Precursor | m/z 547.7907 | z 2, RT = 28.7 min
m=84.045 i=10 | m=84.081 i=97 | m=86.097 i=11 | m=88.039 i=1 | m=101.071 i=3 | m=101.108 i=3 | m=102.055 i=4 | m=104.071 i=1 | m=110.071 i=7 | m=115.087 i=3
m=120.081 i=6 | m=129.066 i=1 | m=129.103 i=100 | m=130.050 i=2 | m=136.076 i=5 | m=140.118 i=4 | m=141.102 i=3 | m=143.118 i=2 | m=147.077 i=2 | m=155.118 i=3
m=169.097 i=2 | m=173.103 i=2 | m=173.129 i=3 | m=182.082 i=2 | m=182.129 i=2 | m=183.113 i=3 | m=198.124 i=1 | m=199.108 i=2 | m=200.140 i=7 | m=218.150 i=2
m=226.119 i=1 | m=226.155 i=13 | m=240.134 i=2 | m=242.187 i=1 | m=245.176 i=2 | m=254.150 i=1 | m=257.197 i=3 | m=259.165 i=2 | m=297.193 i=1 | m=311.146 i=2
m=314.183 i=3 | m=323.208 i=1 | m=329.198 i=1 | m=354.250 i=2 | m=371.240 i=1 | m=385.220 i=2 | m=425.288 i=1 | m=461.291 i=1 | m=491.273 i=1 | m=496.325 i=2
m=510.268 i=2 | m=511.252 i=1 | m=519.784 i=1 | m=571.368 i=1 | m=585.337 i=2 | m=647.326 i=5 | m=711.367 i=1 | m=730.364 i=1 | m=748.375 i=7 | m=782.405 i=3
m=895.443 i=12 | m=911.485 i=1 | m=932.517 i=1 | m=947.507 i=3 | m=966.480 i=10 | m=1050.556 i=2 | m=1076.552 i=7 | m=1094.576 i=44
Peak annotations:
84.081 immonium K-NH3
101.108 a1
110.071 immonium H
120.081 immonium F
182.129 b2-H2O
183.113 b2-NH3
200.140 b2
329.198 b3-H2O
510.268 y4
647.326 y5
730.364 y6-H2O
748.375 y6
895.443 y7
911.485 b8-H2O
966.480 y8
1094.576 parent
Best hit: KAFTHRSTF [90%]
Molecular formula: C50H75N15O13 | Theoretical neutral mass: 1093.5669 Da | Precursor error: -0.0 ppm | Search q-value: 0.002 | Stretches of unproven order: R6-F9

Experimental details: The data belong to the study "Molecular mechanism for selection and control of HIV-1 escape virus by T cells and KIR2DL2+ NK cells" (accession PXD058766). The study's record names Homo sapiens and Human immunodeficiency virus 1. Sample preparation did not include digestion with a protease. MS/MS acquired on Q Exactive HF.